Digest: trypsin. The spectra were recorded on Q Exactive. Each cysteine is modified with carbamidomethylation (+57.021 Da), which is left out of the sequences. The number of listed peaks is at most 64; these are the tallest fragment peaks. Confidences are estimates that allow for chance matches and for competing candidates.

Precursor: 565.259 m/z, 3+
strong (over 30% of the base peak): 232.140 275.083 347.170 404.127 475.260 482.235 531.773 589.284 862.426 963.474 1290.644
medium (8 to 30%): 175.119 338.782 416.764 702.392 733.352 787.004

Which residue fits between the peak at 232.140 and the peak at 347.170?
The residue matching the gap of 115.030 is asparagine (N) with deamidation, residue mass 115.027.

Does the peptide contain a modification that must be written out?
Yes. Mods: deamidation on N12.

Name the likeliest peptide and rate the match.
  NCELDVTCNIKN[Deamidated]GR [0.99]

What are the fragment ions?
175.119 y(1), 232.140 y(2), 275.083 b(2), 347.170 y(3), 404.127 b(3), 475.260 y(4), 482.235 y(8)(2+), 531.773 y(9)(2+), 589.284 y(10)(2+), 702.392 y(6), 862.426 y(7), 963.474 y(8), 1290.644 y(11)